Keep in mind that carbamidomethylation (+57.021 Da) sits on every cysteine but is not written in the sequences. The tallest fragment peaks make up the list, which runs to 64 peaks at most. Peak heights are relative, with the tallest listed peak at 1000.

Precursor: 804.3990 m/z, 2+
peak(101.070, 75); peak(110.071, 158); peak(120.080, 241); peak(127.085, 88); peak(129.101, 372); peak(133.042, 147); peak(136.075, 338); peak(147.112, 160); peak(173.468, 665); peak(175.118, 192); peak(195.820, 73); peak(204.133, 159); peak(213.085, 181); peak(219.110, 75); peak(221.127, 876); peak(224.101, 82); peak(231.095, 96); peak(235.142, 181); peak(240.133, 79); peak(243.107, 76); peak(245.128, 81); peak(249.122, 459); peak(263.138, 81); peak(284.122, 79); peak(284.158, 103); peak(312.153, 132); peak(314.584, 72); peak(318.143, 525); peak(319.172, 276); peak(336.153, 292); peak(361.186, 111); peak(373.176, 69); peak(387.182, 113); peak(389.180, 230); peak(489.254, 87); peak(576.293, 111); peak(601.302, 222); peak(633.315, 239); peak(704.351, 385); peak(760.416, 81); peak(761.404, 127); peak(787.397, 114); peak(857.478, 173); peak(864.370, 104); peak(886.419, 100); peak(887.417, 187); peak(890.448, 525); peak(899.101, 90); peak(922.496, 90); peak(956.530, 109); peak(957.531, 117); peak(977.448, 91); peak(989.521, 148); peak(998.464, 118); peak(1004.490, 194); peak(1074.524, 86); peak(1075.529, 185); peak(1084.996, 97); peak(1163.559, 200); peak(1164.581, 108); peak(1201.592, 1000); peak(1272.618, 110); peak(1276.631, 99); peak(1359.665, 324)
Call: TFSAPDVSVAGSGIN[+0.9840]GK
Confidence in the match: strong
Modifications: deamidation on N15; Elemental formula: C69H110N18O26; Mass error: -0.3 ppm; Stretches of unproven order: T1-F2, P5-D6, S8-V9, S12-N15
Fragment annotation:
147.112,y1
204.133,y2
576.293,y6
633.315,y7
704.351,y8
890.448,y10
989.521,y11
1201.592,y13
601.302,y13++
1359.665,y15
249.122,b2
336.153,b3
129.101,y1-H2O
318.143,b3-H2O
389.180,b4-H2O
886.419,b9-H2O
221.127,a2
213.085,int(PD)
284.122,int(APD)
312.153,int(PDV)
120.080,immonium F

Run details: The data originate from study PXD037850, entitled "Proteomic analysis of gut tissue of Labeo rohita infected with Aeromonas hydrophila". Material from Labeo rohita was analysed. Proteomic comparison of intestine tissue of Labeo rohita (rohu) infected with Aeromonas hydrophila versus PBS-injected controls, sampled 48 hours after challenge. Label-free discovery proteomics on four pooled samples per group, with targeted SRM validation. The digesting enzyme was trypsin. These are HCD spectra acquired on Orbitrap Fusion.